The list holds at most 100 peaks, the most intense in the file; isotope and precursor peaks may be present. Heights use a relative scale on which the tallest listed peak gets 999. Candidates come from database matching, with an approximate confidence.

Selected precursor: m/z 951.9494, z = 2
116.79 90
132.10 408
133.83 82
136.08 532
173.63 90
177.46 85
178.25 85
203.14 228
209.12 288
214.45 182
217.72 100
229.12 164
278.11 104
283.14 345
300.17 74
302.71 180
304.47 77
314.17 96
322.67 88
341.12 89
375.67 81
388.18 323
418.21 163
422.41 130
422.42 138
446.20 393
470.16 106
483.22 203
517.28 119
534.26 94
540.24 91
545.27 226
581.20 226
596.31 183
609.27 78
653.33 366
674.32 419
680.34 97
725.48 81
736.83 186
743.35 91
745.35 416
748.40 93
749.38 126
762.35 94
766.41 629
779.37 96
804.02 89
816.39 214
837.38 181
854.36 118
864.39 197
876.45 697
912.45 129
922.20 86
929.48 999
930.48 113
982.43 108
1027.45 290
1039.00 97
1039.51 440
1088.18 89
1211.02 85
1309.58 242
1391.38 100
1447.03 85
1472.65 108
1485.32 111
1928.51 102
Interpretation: LDS[+79.9663]GQLGLYPANYVEAI (99%)
PTMs: phosphorylation on S3
Molecular formula: C83H128N19O30P
Precursor error: +1.6 ppm
Backbone bonds with an ion: 8 of 16
Source protein: Protein kinase C and casein kinase substrate in neurons protein 1 (PACSIN1, Q9BY11)
Position in protein: 428-444
Protein's organism: Homo sapiens
Residues the ladder does not order: L1-D2, S3-Q5, L6-L8, P10-N12, V14-E15
Ions assigned: 132.10 [y1], 136.08 [imm Y], 203.14 [y2], 229.12 [b2], 278.11 [internal-NY], 283.14 [internal-PAN], 314.17 [y3-H2O], 446.20 [internal-YPAN], 483.22 [b5-H3PO4], 545.27 [internal-PANYV], 581.20 [b5], 596.31 [b6-H3PO4], 653.33 [b7-H3PO4], 674.32 [internal-PANYVE], 766.41 [b8-H3PO4], 864.39 [b8], 876.45 [y8], 929.48 [b9-H3PO4], 930.48 [b9-H3PO4 13C], 1027.45 [b9], 1039.51 [y9], 1309.58 [b12], 1472.65 [b13]

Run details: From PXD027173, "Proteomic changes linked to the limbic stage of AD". The specimen is from Homo sapiens. Digestion enzyme: trypsin. The fragmentation method was HCD, and the measurements were made on Q Exactive HF.